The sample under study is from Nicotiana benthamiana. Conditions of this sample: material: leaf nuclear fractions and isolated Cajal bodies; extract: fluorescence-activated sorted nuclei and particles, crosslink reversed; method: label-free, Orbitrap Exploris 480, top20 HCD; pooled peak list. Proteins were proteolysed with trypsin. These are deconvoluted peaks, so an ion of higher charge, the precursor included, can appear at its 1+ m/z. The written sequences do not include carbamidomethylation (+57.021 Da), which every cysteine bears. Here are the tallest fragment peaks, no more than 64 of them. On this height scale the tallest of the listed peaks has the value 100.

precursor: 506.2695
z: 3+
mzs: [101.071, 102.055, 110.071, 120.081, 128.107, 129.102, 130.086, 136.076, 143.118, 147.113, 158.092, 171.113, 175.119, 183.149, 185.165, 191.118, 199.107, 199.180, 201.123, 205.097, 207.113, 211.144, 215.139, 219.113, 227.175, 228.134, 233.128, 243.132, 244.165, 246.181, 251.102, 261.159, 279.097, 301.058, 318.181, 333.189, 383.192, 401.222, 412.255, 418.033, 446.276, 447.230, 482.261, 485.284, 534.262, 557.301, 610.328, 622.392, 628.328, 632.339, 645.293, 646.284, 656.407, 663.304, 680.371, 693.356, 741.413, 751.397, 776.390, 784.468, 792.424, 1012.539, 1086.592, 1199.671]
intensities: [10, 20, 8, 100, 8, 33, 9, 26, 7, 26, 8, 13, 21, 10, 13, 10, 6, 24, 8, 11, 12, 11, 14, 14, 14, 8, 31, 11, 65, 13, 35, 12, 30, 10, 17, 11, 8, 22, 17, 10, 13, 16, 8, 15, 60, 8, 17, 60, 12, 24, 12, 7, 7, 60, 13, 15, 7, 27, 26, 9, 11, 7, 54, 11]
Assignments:
101.071 immonium Q
102.055 a1
158.092 y1-NH3
175.119 y1
215.139 a2
243.132 b2
333.189 y3
447.230 y4
534.262 y5
628.328 b6
645.293 y6-H2O
646.284 y6-NH3
663.304 y6
741.413 b7
776.390 y7
Top candidate: ELVQSALLESNTGR - secure
Modifications: none; Precursor mass error: -1.7 ppm; Intensity explained: 24%; Bond coverage: 8 of 13; Neutral mass: 1515.787 Da